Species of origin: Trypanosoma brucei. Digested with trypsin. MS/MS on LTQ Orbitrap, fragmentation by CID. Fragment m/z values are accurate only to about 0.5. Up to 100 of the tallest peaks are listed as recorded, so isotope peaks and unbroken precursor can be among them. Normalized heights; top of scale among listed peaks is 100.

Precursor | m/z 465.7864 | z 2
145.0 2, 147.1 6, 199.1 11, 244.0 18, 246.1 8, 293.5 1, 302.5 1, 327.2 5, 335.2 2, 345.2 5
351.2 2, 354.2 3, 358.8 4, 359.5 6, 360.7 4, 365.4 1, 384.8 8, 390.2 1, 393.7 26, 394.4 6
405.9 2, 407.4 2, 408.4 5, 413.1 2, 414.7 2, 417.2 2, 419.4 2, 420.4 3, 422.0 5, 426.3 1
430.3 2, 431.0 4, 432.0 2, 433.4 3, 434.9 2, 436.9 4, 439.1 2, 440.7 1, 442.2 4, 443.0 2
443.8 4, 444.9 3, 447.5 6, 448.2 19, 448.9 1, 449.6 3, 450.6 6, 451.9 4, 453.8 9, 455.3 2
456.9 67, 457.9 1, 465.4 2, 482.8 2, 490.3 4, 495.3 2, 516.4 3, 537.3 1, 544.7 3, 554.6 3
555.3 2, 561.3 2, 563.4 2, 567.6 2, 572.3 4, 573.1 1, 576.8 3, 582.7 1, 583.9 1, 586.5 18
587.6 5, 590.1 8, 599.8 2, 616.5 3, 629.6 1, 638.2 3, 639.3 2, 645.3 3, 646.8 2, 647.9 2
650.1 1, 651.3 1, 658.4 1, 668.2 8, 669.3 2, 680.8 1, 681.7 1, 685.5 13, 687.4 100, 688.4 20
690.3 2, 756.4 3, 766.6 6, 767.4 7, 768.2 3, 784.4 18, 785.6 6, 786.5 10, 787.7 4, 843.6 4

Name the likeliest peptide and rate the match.
SGVTNIIVK
Probability correct: 0.99

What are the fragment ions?
145.0 = b2+, 147.1 = y1+, 244.0 = b3+, 246.1 = y2+, 327.2 = b4-H2O+, 345.2 = b4+, 384.8 = y7-H2O++, 393.7 = y7++, 442.2 = b5-NH3+, 456.9 = p-H2O++, 572.3 = b6+, 573.1 = b6+ isotope, 586.5 = y5+, 587.6 = y5+ isotope, 685.5 = b7+, 687.4 = y6+, 688.4 = y6+ isotope, 767.4 = b8-NH3+, 768.2 = b8-NH3+ isotope, 784.4 = b8+, 785.6 = b8+ isotope, 786.5 = y7+, 787.7 = y7+ isotope, 843.6 = y8+